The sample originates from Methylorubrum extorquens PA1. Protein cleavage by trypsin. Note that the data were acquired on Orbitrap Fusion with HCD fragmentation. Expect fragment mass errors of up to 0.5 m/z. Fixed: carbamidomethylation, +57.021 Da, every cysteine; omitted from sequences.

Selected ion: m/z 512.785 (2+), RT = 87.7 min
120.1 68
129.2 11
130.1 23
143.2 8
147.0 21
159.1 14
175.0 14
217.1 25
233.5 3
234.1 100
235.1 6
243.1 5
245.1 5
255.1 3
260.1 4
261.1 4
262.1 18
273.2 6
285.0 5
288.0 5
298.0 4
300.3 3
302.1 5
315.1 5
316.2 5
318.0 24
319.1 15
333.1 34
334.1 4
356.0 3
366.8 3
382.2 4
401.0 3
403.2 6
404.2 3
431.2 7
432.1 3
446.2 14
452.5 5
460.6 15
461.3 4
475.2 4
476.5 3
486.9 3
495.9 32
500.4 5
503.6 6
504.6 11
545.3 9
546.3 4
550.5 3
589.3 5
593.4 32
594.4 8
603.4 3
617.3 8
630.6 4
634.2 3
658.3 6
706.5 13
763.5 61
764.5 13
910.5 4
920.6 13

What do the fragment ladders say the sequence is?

Charge 2+ and m/z 512.785 put the neutral mass of the precursor at 1023.555 Da.

y series read C-terminus first; origin at water plus a proton (19.018):
y1 147.0: +128.0 = K/Q
y2 333.1: +186.1 = W
y3 446.2: +113.1 = L/I
y4 593.4: +147.2 = F
y5 706.5: +113.1 = L/I
y6 763.5: +57.0 = G
y7 910.5: +147.0 = F
How far from the last y ion to MH+? 114.1 = N

b series from the N-terminal end, starting value H+ (1.007):
b2 262.1: +261.1 = maybe C(+57.02) + T, or F + N, or M(+15.99) + N; order not shown
b3 319.1: +57.0 = G
b4 432.1: +113.0 = L/I

The peptide NFGLFLWK is the match, with a theoretical mass of 1023.554 Da. Telling L from I or K from Q takes more than these masses.

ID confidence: 99%
Fragment ions: a2 at 234.1, immonium F at 120.1, y6 at 763.5, y2 at 333.1, y4 at 593.4, y1-NH3 at 130.1, y1 at 147.0, b2 at 262.1, b3 at 319.1, y3 at 446.2, immonium W at 159.1, y6 M+1 at 764.5, y5 at 706.5, precursor-NH3^2 at 504.6, y4 M+1 at 594.4, y2-H2O at 315.1, b2-NH3 at 245.1, b3-NH3 at 302.1, y7 at 910.5, y6^2 at 382.2, b4 at 432.1